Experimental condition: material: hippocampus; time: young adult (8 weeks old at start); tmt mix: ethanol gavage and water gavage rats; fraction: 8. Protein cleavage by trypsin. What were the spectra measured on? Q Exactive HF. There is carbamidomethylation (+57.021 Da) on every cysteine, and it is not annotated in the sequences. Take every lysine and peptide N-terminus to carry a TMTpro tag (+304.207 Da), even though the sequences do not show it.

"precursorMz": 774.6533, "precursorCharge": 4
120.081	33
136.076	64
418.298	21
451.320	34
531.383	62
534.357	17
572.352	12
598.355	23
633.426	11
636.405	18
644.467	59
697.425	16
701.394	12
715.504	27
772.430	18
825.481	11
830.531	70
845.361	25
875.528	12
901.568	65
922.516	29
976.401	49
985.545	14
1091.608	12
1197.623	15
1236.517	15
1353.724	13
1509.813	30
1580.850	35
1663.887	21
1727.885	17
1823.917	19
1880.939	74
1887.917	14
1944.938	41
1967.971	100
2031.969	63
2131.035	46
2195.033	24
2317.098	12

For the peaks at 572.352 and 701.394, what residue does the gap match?
The spacing of 129.042 matches glutamate (E), whose residue mass is 129.043.

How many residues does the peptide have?
It has 27 residues.

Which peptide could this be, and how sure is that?
* LLLADAYSGCM[Oxidation]AGVRPDNVAEVVAGAR | high

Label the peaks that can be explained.
136.076  imm. Y
418.298  b1
531.383  b2
572.352  y6
644.467  b3
701.394  y7
715.504  b4
772.430  y8
830.531  b5
901.568  b6
985.545  y10
1197.623  y12
1353.724  y13
1509.813  y15
1580.850  y16
1663.887  y17-CH4SO
1727.885  y17
1823.917  y18-CH4SO
1880.939  y19-CH4SO
1887.917  y18
1944.938  y19
1967.971  y20-CH4SO
2031.969  y20
2131.035  y21-CH4SO
2195.033  y21
2317.098  y23-CH4SO